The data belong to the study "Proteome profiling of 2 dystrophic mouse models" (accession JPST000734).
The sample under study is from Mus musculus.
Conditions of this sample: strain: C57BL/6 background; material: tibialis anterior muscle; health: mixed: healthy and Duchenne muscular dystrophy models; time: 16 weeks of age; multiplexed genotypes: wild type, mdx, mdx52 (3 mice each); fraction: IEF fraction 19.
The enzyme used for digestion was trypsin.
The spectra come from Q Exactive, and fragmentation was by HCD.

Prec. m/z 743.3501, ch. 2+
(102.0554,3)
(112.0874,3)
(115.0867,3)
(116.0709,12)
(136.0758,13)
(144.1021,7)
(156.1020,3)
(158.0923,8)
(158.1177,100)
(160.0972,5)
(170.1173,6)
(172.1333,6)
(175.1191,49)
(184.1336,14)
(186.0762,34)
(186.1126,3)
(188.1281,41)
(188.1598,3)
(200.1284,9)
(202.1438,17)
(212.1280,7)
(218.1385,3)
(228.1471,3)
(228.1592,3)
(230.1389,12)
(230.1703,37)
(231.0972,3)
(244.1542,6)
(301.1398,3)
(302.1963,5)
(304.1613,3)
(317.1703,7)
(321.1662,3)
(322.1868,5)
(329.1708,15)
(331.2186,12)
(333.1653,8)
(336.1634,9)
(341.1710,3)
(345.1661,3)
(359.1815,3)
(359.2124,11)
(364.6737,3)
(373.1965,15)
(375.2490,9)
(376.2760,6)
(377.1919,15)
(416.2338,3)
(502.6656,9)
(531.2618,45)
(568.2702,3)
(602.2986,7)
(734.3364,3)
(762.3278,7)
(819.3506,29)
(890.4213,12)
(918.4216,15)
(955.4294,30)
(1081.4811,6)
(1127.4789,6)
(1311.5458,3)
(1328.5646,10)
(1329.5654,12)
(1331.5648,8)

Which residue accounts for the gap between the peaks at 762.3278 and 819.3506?
Difference 57.0228, in line with glycine (G) (residue mass 57.0215).

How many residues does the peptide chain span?
Its length is 11 residues.

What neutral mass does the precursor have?
Multiplying (m/z − 1.00728) by 2 gives a neutral mass of 1484.686 Da.

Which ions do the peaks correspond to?
175.1191 is y1 +R; 304.1613 is y2 +E; 568.2702 is y4 +YT; 955.4294 is y8; 1127.4789 is y10 +GD; 359.2124 is b1 +(+229.16)-E; 416.2338 is b2 +G; 531.2618 is b3 +D; 602.2986 is b4 +A; 762.3278 is b5 +C(+57.02); 819.3506 is b6 +G; 918.4216 is b7 +V; 1081.4811 is b8 +Y; 158.0923 is y1-NH3; 331.2186 is a1; 890.4213 is a7; 734.3364 is precursor-H2O²⁺; 102.0554 is Imm-E; 112.0874 is Imm-R-NH3; 136.0758 is Imm-Y; 230.1703 is tag ion

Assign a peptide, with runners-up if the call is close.
(+229.16)-EGDAC(+57.02)GVYTER (0.99)

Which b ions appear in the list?
b1, b2, b3, b4, b5, b6, b7 and b8.

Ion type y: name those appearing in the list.
y1, y2, y4, y8 and y10.